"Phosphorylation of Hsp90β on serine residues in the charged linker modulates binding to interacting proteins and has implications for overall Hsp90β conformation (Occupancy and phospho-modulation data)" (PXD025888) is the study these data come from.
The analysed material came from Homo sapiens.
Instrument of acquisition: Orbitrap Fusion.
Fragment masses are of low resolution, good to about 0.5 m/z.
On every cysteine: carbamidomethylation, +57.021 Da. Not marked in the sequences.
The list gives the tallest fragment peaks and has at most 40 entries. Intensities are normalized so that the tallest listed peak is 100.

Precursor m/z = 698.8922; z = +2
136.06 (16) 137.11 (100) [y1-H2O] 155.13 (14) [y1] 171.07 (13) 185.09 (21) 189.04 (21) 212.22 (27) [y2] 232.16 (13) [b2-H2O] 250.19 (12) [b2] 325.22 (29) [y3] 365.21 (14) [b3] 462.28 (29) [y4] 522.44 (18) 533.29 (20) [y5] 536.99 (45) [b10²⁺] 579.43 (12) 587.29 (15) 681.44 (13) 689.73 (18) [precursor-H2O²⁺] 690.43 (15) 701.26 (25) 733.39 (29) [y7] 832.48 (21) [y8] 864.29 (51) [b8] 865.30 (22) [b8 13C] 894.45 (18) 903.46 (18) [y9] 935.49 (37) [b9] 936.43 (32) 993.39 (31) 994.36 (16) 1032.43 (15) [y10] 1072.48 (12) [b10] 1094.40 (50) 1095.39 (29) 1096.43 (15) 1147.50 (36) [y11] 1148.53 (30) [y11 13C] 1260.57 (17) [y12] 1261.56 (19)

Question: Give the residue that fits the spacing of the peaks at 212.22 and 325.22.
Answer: The peaks are 113.00 apart, matching leucine or isoleucine (L/I) with residue mass 113.08.

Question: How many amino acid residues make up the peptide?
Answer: It has 13 residues.

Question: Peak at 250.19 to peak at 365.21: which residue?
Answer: The peaks are 115.02 apart, matching aspartate (D) with residue mass 115.03.

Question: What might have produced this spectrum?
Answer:
1. K[Label:13C(6)15N(2)]LDEAVAEAHLGK[Label:13C(6)15N(2)] - confident, 99%